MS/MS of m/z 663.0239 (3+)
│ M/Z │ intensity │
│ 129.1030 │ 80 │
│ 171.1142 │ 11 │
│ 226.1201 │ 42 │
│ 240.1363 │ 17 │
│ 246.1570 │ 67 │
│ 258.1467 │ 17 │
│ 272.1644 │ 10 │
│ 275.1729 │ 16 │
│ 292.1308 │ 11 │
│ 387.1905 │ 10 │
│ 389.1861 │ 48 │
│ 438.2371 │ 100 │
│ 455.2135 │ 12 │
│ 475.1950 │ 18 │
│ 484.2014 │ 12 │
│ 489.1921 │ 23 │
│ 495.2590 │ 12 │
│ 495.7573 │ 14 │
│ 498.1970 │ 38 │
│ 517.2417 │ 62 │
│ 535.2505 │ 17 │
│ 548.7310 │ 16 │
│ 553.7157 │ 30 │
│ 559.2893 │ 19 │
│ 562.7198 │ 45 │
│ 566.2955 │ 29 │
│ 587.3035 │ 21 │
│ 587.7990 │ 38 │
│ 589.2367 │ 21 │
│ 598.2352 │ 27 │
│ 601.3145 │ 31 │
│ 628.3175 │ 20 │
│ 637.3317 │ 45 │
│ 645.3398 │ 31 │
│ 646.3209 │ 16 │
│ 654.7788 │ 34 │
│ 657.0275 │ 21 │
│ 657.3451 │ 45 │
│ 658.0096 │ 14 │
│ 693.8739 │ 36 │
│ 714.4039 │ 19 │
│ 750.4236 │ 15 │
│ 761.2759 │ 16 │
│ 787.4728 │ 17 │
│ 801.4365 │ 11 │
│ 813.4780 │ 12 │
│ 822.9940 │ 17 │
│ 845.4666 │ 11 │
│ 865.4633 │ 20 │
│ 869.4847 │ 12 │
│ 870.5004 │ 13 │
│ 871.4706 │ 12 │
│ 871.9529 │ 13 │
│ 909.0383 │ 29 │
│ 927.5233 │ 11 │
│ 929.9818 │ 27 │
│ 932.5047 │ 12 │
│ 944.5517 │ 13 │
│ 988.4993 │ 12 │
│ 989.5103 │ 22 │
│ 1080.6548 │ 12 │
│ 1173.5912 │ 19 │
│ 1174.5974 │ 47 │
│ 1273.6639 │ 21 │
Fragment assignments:
- b2-H2O, 240.1363
- y2, 246.1570
- b2, 258.1467
- b3, 387.1905
- y9++, 495.2590
- y9++ isotope, 495.7573
- y11++, 559.2893
- y12++, 587.7990
- b5, 601.3145
- y13-H2O++, 628.3175
- y13++, 637.3317
- parent-H2O+++, 657.0275
- parent-NH3+++, 657.3451
- y14++, 693.8739
- b6, 714.4039
- y15++, 750.4236
- b7, 813.4780
- y7, 845.4666
- y17++, 865.4633
- b8, 870.5004
- b17++, 871.4706
- b9, 927.5233
- y18++, 929.9818
- y9, 989.5103
- y12, 1174.5974
- y13, 1273.6639
Sequence: KEETIIVGGAGSQDKIN(deam)AR (90%); or KEETIIVGGAGSQ(deam)DKINAR (5%)
Theoretical neutral mass: 1986.0382 Da; Matched intensity: 39%; Bonds covered: 12 of 18; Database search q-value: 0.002; Observed mass: 1986.050 Da

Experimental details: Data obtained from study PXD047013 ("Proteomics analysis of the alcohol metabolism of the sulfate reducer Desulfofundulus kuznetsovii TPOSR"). The sample is from Desulfofundulus sp. TPOSR. Experimental condition: strain: TPOSR (DSM 110707); genome: GCF_011393055.1; material: cells; treatment: lactate (20 mM) as electron donor; time: mid-exponential phase. Digestion of the proteins employed trypsin. Fragmentation: HCD; instrument: Orbitrap Exploris 480.